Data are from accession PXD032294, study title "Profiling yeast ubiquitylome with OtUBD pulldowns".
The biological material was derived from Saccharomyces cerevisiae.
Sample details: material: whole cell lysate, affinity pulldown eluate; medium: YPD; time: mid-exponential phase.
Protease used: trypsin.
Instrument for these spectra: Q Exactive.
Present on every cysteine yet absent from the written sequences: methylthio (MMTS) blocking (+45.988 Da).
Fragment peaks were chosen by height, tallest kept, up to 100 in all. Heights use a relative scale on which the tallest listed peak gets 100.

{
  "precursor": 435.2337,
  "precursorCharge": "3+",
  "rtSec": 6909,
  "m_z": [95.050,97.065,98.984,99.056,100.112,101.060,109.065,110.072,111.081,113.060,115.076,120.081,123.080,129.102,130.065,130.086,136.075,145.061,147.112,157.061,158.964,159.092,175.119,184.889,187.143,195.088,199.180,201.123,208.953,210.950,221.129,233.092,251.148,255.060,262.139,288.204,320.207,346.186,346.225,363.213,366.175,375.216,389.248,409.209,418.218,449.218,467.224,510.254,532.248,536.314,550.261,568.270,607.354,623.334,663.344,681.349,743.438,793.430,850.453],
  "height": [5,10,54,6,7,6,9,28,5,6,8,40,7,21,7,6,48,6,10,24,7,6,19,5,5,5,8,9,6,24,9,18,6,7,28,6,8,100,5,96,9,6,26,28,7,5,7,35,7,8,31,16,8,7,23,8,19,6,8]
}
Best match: DLHTTLLTFDK
ID confidence: 99%
Could also be: n/a
Theoretical neutral mass: 1302.6820 Da | Mass error: -2.1 ppm | Matched intensity: 33% | Bonds covered: 8 of 10 | Measured neutral mass: 1302.679 Da
Fragment ions:
y1+ +K	147.112
y2+ +D	262.139
y3+ +F	409.209
y4+ +T	510.254
y5+ +L	623.334
b3+ +DLH	366.175
b4+ +T	467.224
b5+ +T	568.270
b6+ +L	681.349
y1-H2O+	129.102
y1-NH3+	130.086
b4-H2O+	449.218
b5-H2O+	550.261
b6-H2O+	663.344
a2+	201.123
immonium H	110.072
immonium F	120.081